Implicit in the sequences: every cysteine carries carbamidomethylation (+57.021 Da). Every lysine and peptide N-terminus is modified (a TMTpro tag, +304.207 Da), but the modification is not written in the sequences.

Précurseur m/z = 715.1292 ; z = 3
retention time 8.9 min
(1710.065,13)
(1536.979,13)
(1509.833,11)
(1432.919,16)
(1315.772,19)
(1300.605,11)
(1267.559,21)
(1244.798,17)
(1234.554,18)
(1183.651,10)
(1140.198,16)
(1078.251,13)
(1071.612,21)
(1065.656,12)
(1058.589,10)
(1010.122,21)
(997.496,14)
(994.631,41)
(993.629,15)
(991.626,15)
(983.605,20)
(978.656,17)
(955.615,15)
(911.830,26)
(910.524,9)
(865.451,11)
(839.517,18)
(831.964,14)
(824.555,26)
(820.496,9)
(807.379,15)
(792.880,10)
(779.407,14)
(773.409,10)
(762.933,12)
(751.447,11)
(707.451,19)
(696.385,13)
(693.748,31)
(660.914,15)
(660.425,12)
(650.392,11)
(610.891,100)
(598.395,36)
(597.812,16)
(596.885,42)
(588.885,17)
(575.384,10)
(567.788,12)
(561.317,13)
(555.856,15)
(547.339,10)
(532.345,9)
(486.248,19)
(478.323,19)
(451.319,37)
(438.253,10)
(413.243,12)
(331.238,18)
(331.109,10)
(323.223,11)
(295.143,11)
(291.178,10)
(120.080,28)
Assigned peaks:
imm F: 120.080
y(1): 451.319
y(2): 598.395
b(5)^2+: 610.891
b(6)^2+: 660.425
y(4): 824.555
b(3): 978.656
b(7): 1432.919
Candidate peptides:
  KLQNQVLLFK (confidence 0.98)
PTMs: only the fixed ones | Theoretical neutral mass: 2142.3710 Da | Mass error: -2.5 ppm | Explained intensity: 24% | Bonds covered: 6 of 9 | Residues whose order the peaks leave open: K1-Q3, N4-Q5

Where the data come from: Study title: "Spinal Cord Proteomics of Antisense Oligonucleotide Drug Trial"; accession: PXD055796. The sample originates from Homo sapiens. Sample details: run type: fraction series; material: spinal cord tissue; extract: high-pH reversed-phase peptide fraction; fraction: 54. The digesting enzyme was trypsin. Setup: Orbitrap Astral, HCD.